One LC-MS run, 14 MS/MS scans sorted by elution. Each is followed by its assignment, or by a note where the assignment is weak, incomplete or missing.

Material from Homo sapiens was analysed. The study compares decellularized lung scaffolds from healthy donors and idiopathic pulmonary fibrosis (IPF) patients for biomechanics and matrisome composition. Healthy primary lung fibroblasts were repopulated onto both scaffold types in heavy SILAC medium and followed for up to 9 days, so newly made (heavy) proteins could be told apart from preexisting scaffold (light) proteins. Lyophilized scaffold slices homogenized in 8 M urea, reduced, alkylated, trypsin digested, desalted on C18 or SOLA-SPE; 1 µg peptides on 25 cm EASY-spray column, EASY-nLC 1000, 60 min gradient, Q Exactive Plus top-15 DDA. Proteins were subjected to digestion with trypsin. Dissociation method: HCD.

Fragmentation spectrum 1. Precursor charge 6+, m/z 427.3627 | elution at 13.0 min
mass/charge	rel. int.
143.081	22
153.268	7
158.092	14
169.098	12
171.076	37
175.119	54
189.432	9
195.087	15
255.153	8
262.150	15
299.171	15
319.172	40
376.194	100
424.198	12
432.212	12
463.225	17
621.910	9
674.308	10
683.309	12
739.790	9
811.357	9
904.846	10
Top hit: VSTHDQELGHLNN(deam)HHGGSSSSGGSR via the M+1 peak, very low; VSTHDQELGHLN(deam)NHHGGSSSSGGSR via the M+1 peak, very low; VSTHDQ(deam)ELGHLNNHHGGSSSSGGSR via the M+1 peak, very low
Assignments for the leading candidate: y1-NH3 158.092, b2-H2O 169.098, y1 175.119, int GH 195.087, y2 262.150, y3 319.172, y4 376.194, parent-H2O 6+ 424.198, y5 463.225

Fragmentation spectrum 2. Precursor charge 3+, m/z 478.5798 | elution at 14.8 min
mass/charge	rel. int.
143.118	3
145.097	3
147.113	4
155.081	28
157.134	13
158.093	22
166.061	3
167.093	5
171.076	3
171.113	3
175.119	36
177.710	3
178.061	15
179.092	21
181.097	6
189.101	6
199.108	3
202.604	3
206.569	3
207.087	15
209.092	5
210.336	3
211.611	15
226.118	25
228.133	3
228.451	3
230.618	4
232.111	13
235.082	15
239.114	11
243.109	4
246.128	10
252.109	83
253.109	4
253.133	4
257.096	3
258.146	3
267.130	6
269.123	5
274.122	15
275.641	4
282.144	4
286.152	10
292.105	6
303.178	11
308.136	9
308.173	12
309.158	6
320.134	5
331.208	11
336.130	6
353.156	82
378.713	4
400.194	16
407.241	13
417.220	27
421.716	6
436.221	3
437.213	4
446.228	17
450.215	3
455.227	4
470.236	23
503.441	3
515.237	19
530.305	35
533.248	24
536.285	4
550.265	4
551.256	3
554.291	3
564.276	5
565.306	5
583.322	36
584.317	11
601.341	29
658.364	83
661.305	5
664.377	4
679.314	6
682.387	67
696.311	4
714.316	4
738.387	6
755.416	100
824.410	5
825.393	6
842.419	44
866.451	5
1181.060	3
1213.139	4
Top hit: (cam)-GHTPTQPGALNQR, medium
Assignments: int PG 155.081, y1-NH3 158.093, int TP-CO 171.113, y1 175.119, int TP-H2O 181.097, int TP 199.108, int QP 226.118, int LN 228.133, int HT 239.114, int NQ 243.109, b2 252.109, b5-H2O 2+ 267.130, y2-NH3 286.152, y2 303.178, b3 353.156, y3-NH3 400.194, y3 417.220, int HTPT 437.213, y4 530.305, b5-H2O 533.248, b5 551.256, y5-NH3 584.317, y5 601.341, y6 658.364, b6-H2O 661.305, b6 679.314, y7-NH3 738.387, y7 755.416, y8-NH3 866.451

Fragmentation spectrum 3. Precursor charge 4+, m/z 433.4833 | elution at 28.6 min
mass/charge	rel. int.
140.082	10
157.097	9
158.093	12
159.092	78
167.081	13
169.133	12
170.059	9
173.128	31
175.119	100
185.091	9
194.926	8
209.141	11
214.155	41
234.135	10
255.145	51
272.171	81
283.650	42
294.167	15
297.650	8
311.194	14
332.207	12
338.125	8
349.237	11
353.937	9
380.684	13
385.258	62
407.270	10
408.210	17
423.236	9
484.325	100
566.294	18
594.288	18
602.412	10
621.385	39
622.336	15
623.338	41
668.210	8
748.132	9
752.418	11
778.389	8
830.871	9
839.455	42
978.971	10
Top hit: HRNWPSLSMHVLPR via the M+1 peak, high
Theoretical neutral mass: 1728.8995 Da
Share of listed intensity explained: 67%
Species: Homo sapiens
Assignments: int PS-CO 157.097, y1-NH3 158.093, imm(W) 159.092, int PS-H2O 167.081, y1 175.119, int PS 185.091, y2-NH3 255.145, y2 272.171, b2 294.167, b4 2+ 297.650, y5 2+ 311.194, b6-H2O 2+ 380.684, y3 385.258, b3 408.210, y4 484.325, a4 566.294, b4 594.288, y5 621.385, y6 752.418, y7 839.455

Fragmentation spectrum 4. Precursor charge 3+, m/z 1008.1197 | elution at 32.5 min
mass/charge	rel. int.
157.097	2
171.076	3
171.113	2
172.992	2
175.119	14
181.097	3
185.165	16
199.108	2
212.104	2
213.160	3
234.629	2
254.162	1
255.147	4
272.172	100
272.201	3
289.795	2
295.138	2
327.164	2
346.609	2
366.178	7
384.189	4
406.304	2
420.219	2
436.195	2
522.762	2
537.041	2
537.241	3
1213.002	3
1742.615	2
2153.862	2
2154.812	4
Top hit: LVGGPTAPGSGHTIQGQFC(cam)DYC(cam)NSEDPR via the M+2 peak, low
Assignments: int VG 157.097, int PT-CO 171.113, y1 175.119, int PT-H2O 181.097, a2 185.165, int PT 199.108, int GGP 212.104, b2 213.160, y2-H2O 254.162, y2-NH3 255.147, y2 272.172, int GPTA 327.164, int PGSGH 436.195, int PGSGHT 537.241, y21 2+ 1213.002

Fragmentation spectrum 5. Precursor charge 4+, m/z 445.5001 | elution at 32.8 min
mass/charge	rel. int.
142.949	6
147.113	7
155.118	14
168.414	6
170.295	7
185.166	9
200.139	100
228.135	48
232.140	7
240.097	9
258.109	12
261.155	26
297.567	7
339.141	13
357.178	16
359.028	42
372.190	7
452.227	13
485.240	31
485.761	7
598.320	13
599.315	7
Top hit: (cam)-GLEQLLVGGSHLKENK, low
Assignments: y1 147.113, a2 200.139, b2 228.135, int EQ-H2O 240.097, int EQ 258.109, y2 261.155, int GGSH 339.141, b3 357.178, y3-H2O 372.190, b4 485.240, b5 598.320

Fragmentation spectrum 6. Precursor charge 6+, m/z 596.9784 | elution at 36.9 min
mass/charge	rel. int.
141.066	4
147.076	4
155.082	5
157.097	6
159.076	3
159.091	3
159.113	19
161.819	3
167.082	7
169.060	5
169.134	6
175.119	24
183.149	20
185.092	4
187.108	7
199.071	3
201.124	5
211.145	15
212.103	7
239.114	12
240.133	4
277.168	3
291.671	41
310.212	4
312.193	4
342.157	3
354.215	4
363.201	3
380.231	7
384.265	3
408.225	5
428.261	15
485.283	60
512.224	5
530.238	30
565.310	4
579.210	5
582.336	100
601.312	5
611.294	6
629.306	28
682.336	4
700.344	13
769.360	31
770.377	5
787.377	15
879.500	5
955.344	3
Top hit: HTFSGVASVESSSGEAFHVGKTPIVGQPSIPGGPVR via the M+1 peak, fairly high
Theoretical neutral mass: 3574.8168 Da
Share of listed intensity explained: 90%
Species: Bos taurus
Assignments: int AS-H2O 141.066, int PG 155.082, int GV 157.097, int AS 159.076, int SV-CO 159.113, int PS-H2O 167.082, y1 175.119, int PI-CO 183.149, int PS 185.092, int SV 187.108, int SI 201.124, int PI 211.145, int PGG 212.103, b2 239.114, y6 2+ 291.671, int PIV 310.212, int TPI 312.193, y3-NH3 354.215, int PGGPV 408.225, y4 428.261, y5 485.283, b5-H2O 512.224, b5 530.238, y6-NH3 565.310, y6 582.336, a6 601.312, b6-H2O 611.294, b6 629.306, b7-H2O 682.336, b7 700.344, b8-H2O 769.360, b8 787.377, y9 879.500

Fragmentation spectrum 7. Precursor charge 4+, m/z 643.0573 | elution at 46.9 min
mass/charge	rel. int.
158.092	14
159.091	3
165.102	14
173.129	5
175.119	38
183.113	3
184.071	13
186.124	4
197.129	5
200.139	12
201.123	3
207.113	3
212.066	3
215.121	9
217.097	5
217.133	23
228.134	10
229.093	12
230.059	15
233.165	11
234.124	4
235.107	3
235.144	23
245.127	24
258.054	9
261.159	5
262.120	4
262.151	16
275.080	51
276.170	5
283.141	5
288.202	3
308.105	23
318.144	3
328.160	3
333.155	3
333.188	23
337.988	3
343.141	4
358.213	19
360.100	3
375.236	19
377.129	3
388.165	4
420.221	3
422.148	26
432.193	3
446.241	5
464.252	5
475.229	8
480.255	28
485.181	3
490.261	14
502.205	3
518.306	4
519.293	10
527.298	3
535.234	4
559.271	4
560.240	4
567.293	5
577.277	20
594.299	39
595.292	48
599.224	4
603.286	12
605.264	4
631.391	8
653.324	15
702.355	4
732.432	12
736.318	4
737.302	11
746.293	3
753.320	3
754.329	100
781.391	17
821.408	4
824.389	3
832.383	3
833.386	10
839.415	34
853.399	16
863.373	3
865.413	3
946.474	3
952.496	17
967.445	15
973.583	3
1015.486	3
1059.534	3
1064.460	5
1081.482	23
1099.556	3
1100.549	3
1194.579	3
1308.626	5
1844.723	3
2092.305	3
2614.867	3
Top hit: KFSTMPFLFC(cam)NINNVC(cam)NFASR via the M+2 peak, high
Theoretical neutral mass: 2566.1919 Da
Share of listed intensity explained: 66%
Species: Homo sapiens
Assignments: y1-NH3 158.092, y1 175.119, int NI-CO 200.139, int FS-CO 207.113, int FS-H2O 217.097, int NI 228.134, int NN 229.093, int FL-CO 233.165, int NF-CO 234.124, int FS 235.107, y2-NH3 245.127, int FL 261.159, int NF 262.120, y2 262.151, int C(cam)N 275.080, b2 276.170, int FC(cam) 308.105, int NNV 328.160, int NFA 333.155, y3 333.188, int PFL 358.213, int C(cam)NI 388.165, int FC(cam)N 422.148, b4-H2O 446.241, b4 464.252, y4 480.255, int C(cam)NIN 502.205, int LFC(cam)N 535.234, a5 567.293, b5-H2O 577.277, y5 594.299, b5 595.292, y6-H2O 736.318, y6-NH3 737.302, y6 754.329, b7-H2O 821.408, b7 839.415, y7 853.399, b8 952.496, y8 967.445, y9-NH3 1064.460, y9 1081.482, b9 1099.556, y10 1194.579, y11 1308.626

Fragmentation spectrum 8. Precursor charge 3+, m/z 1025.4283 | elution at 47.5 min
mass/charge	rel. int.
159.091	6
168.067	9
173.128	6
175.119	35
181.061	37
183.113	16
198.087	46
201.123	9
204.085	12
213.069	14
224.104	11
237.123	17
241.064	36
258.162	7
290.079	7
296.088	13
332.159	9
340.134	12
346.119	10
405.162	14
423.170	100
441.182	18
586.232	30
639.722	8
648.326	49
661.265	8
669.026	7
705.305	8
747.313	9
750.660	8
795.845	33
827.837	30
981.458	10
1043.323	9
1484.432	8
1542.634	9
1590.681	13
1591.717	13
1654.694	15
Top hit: C(pyrocam)PVTYGQC(cam)LMLNPPNFC(cam)EM(ox)DGQC(cam)KR, very low; C(pyrocam)PVTYGQC(cam)LMLNP(ox)PNFC(cam)EMDGQC(cam)KR, very low; C(pyrocam)PVTYGQC(cam)LMLNPP(ox)NFC(cam)EMDGQC(cam)KR, very low
The doubt is over which residue is modified.
Assignments for the leading candidate: int VT-CO 173.128, y1 175.119, int VT-H2O 183.113, int VT 201.123, a2 213.069, b2 241.064, int C(cam)E 290.079, b3 340.134, int GQC(cam) 346.119, int C(cam)LM 405.162, b4-H2O 423.170, b4 441.182, b5-H2O 586.232, y5 648.326, b6 661.265, y13-CH4SO 2+ 795.845, y13 2+ 827.837, y13-CH4SO 1590.681, y13 1654.694

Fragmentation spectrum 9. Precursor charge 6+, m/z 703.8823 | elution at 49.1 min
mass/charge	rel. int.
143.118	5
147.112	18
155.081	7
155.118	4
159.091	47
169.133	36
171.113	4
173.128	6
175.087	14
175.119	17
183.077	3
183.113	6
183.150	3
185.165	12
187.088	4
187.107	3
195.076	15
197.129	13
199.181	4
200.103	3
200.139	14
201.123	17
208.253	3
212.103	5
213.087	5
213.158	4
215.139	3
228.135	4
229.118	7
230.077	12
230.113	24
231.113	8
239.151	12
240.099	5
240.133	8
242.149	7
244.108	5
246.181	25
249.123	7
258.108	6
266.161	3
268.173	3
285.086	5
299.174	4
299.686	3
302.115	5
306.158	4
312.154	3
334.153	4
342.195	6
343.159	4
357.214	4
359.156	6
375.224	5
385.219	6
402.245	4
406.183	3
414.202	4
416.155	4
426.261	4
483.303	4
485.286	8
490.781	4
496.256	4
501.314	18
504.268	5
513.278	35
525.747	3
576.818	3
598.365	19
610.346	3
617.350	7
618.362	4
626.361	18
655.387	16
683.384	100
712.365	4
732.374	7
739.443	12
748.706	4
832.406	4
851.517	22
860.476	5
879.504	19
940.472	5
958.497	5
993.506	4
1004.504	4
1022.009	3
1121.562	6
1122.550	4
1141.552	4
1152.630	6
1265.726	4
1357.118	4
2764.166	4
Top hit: VIQRLEIGQDLIQVAVAQYADTVRPEFYFNTHPTKR via the M+2 peak, low
Assignments: y1 175.119, a2 185.165, b2 213.158, y4-H2O 483.303, y4 501.314, b10 2+ 576.818, b6 739.443, b16-H2O 2+ 879.504, y16 2+ 1004.504, y18 2+ 1121.562, b10 1152.630, b11 1265.726

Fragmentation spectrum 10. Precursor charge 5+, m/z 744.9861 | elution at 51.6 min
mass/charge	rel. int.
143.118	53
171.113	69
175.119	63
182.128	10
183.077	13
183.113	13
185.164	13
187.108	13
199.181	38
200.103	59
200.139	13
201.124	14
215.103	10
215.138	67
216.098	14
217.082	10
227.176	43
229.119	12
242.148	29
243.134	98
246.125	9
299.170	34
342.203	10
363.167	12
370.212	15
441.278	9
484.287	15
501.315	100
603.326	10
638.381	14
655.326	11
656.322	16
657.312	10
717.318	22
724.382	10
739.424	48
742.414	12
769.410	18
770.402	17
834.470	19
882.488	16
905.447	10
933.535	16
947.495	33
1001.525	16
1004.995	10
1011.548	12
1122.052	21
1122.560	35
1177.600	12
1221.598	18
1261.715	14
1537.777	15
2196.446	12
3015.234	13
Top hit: LEIGQDLIQVAVAQYADTVRPEFYFN(deam)THPTKR, fairly high
Theoretical neutral mass: 3719.8948 Da
Share of listed intensity explained: 77%
Species: Homo sapiens
Assignments: int IG-CO 143.118, int IG 171.113, y1 175.119, int TV-H2O 183.113, int LI-CO 199.181, int AQ 200.103, int TV 201.124, a2 215.138, int DT 217.082, int LI 227.176, int DL 229.119, int IQ 242.148, b2 243.134, int IGQ 299.170, int DLI 342.203, int AQY 363.167, y6 2+ 370.212, y4-NH3 484.287, y4 501.315, y5 638.381, b6 656.322, y6 739.424, b7 769.410, b8 882.488, y15 2+ 947.495, y8 1001.525, y16 2+ 1004.995, y18 2+ 1122.052, y29 3+ 1122.560, y20 2+ 1221.598, b12-H2O 1261.715

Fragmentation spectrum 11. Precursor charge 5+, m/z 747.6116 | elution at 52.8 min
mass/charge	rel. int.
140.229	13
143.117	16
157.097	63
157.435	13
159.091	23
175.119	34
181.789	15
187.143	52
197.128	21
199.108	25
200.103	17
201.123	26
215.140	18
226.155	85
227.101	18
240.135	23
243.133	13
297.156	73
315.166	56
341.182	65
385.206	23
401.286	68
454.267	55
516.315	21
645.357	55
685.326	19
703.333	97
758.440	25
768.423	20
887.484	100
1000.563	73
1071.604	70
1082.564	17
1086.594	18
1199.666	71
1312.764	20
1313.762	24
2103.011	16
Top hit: (carb)-LTGIPKDLPETLNELHLDHNKIQAIELEDLLR, low
Assignments: b1 157.097, y1 175.119, int TL-CO 187.143, int TL-H2O 197.128, int PE-CO 199.108, int QA 200.103, int TL 215.140, int PK 226.155, int PE 227.101, b2-H2O 240.135, int EL 243.133, b3-H2O 297.156, b3 315.166, int PKD 341.182, y3 401.286, int IPKD 454.267, y4 516.315, y5 645.357, y6 758.440, b7 768.423, y7 887.484, y8 1000.563, y9 1071.604, y10 1199.666

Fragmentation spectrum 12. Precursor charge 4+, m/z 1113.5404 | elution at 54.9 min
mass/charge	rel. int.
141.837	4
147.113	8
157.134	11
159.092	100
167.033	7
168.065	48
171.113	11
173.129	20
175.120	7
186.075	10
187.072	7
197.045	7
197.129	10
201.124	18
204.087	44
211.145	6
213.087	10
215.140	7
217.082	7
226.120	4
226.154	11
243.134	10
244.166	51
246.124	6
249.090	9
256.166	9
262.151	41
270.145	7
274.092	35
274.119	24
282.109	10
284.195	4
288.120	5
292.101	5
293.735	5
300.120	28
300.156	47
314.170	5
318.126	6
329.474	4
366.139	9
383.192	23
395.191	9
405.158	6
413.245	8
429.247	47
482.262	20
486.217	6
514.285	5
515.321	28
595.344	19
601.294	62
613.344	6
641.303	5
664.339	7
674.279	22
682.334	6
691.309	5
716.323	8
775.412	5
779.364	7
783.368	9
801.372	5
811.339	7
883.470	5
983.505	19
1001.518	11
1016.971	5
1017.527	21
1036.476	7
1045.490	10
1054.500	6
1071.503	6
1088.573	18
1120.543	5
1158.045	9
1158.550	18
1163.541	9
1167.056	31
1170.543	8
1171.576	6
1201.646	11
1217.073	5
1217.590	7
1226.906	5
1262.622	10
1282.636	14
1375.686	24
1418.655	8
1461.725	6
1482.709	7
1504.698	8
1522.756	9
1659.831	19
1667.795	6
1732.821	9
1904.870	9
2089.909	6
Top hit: LGELTMTDATPDSLSLSWTVPEGQFDHFLVQYRN(deam)GDGQPK, fairly high
Theoretical neutral mass: 4450.1063 Da
Share of listed intensity explained: 46%
Species: Homo sapiens
Assignments: y1 147.113, imm(W) 159.092, b2 171.113, y2-H2O 226.154, y2 244.166, int ATP 270.145, int PDS-H2O 282.109, int TDA 288.120, int PDS 300.120, b3 300.156, int VPEG 383.192, b4 413.245, y4 429.247, b5 514.285, y6 601.294, y16 3+ 641.303, int PEGQFD 674.279, y7 716.323, y17-NH3 2+ 1016.971, y18-NH3 2+ 1045.490, y20-H2O 2+ 1158.045, y20-NH3 2+ 1158.550, y10 1163.541, y20 2+ 1167.056, y11 1262.622, y12 1375.686, y13 1522.756, y14 1659.831, b17 1732.821, y16-NH3 1904.870

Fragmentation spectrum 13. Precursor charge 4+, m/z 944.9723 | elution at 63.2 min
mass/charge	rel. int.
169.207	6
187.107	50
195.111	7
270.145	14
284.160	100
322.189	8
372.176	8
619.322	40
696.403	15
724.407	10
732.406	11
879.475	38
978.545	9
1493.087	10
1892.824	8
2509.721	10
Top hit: SSIMAFAIGN(deam)KGADQAELEEIAFDSSLVFIPAEFR via the M+2 peak, low; SSIMAFAIGNKGADQ(deam)AELEEIAFDSSLVFIPAEFR via the M+2 peak, very low; SSIMAFAIGNKGADQAELEEIAFDSSLVFIPAEFR via the M+3 peak, very low
Deamidation and a 13C precursor both add about 1 Da.
Assignments for the leading candidate: b3-H2O 270.145, y2 322.189, int ELE 372.176, y5 619.322, y6 732.406, y7 879.475, y8 978.545

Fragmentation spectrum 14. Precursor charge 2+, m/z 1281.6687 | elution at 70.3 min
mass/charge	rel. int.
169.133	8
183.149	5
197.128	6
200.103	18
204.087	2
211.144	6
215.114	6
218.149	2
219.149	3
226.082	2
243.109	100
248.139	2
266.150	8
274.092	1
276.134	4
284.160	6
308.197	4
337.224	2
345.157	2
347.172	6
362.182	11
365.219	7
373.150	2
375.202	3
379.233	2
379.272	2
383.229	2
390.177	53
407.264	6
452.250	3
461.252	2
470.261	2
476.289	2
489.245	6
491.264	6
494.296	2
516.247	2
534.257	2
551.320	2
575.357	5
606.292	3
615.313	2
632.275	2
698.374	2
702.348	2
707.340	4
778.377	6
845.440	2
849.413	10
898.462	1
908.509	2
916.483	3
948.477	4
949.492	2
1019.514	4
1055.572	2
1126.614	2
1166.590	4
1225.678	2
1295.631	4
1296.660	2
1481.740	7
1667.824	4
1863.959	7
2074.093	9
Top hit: (carb)-AQFVPLPVSVSVEFAVAATDC(cam)IAK, fairly high
Theoretical neutral mass: 2561.3200 Da
Share of listed intensity explained: 80%
Species: Bos taurus
Assignments: int VP-CO 169.133, int PL-CO 183.149, int VP 197.128, int PL 211.144, a2 215.114, y2 218.149, b2-NH3 226.082, b2 243.109, int QF-CO 248.139, int PVS-H2O 266.150, int QF 276.134, int PVS 284.160, int PLP 308.197, int C(cam)IA 345.157, a3 362.182, b3-NH3 373.150, int QFV 375.202, int PVSV 383.229, b3 390.177, int VPLP 407.264, a4 461.252, int PVSVS 470.261, b4 489.245, y4 491.264, int PLPVS 494.296, y5 606.292, y6 707.340, y7 778.377, y8 849.413, y9 948.477, y10 1019.514, y11 1166.590, y12 1295.631, y14 1481.740, y16 1667.824, y18 1863.959, y20 2074.093